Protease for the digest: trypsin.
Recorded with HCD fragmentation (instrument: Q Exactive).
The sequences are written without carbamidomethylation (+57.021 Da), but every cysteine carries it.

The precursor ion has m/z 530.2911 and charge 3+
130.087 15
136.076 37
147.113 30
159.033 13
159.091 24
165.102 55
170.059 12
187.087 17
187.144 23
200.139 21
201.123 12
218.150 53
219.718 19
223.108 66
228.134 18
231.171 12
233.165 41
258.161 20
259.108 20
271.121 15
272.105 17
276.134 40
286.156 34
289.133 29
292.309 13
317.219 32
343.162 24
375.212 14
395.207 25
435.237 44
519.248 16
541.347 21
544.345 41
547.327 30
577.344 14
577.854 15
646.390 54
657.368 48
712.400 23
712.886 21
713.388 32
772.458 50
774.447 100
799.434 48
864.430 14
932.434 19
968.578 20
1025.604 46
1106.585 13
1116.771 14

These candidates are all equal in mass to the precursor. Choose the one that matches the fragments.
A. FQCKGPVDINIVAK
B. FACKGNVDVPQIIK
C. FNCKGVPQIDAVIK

Option A. Matched b and y ions per candidate: 11 for A, 3 for B and 1 for C.

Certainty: firm, 99%
Ions assigned:
130.087 → y1-NH3
147.113 → y1
200.139 → y2-H2O
201.123 → y2-NH3
218.150 → y2
259.108 → b2-NH3
276.134 → b2
317.219 → y3
343.162 → int DIN
544.345 → y5
577.344 → y11^2
657.368 → y12^2
712.400 → y13-H2O^2
712.886 → y13-NH3^2
713.388 → y13-NH3^2 13C
772.458 → y7
932.434 → b8
968.578 → y9
1025.604 → y10